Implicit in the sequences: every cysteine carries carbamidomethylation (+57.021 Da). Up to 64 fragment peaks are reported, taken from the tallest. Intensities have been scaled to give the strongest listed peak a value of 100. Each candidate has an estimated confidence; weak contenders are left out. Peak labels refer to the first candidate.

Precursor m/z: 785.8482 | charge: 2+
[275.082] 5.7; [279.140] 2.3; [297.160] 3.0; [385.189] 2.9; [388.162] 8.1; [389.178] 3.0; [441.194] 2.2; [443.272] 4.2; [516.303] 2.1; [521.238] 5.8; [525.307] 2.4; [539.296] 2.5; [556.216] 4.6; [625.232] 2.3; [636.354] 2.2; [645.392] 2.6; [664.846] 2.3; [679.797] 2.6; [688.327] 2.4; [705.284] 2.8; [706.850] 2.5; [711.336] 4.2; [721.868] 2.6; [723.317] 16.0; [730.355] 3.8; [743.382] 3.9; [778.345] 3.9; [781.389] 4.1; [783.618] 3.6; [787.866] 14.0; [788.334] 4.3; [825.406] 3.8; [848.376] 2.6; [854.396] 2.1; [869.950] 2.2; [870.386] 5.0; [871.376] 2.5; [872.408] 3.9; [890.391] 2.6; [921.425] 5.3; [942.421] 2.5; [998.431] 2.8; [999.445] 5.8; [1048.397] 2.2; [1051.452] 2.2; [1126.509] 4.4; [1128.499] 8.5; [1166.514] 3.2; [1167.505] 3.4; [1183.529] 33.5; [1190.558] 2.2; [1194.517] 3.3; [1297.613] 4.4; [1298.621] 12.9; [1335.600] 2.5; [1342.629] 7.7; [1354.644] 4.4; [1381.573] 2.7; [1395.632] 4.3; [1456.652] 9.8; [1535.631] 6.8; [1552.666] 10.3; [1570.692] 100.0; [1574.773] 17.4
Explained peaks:
- y4, 521.238
- y6, 723.317
- y7, 870.386
- y8, 998.431
- y9, 1126.509
- y10, 1183.529
- y12, 1456.652
- b2, 275.082
- b3, 388.162
- b7, 848.376
- y3-H2O, 389.178
- y10-NH3, 1166.514
- b5-NH3, 556.216
- precursor, 1570.692
Candidate sequences:
1. NCIGQQFAMNEMK [confident, 99%]
PTMs: only the fixed ones
Formula: C64H103N19O21S3
Precursor error: +5.1 ppm
Intensity explained: 49%
Bonds covered: 8 of 12
Source protein: Cytochrome P450 4B1 (Cyp4b1, Q64462)
Residues: 452-464
Species: Mus musculus
Measured neutral mass: 1569.682 Da
Residues the ladder does not order: A8-M9, N10-K13

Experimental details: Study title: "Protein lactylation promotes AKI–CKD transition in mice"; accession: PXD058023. The biological material was derived from Mus musculus. Experimental condition: material: kidney. Cleaved with trypsin. The instrument used was timsTOF Pro. The peak lists were processed by MaxQuant, which moves fragments of known charge to their 1+ m/z.